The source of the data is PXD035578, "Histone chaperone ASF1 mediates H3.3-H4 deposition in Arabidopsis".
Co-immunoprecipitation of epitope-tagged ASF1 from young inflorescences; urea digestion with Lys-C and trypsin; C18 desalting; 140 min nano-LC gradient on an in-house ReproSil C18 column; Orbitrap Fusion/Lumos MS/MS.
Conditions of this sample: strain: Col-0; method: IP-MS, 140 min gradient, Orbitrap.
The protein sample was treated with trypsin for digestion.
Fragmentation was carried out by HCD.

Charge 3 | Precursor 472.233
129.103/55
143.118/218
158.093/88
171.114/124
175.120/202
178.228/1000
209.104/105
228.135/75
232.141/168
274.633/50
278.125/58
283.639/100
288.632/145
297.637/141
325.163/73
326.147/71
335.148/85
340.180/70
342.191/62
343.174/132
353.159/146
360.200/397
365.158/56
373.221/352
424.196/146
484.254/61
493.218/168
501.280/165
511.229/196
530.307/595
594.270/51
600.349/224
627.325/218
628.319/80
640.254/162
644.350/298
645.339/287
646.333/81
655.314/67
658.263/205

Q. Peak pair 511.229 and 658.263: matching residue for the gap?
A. gap=147.034; residue=methionine (M) with oxidation; residue mass=147.035

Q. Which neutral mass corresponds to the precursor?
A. 1413.677 Da [(m/z − 1.00728) × 3].

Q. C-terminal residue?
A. R, that is, arginine.

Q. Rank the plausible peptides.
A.
1) SQHASM(ox)INGLQGR (99%)

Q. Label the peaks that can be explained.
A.
530.307	y5
360.200	y3
644.350	y6
143.118	int(GL-CO)
627.325	y6-NH3
658.263	b6
175.120	y1
511.229	b5
232.141	y2
493.218	b5-H2O
640.254	b6-H2O
353.159	b3
424.196	b4
343.174	y3-NH3
171.114	int(GL)
209.104	int(HA)
158.093	y1-NH3
335.148	b3-H2O
228.135	int(IN)
325.163	a3
342.191	y3-H2O
594.270	b6-CH4SO

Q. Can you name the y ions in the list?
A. y1, y2, y3, y5 and y6.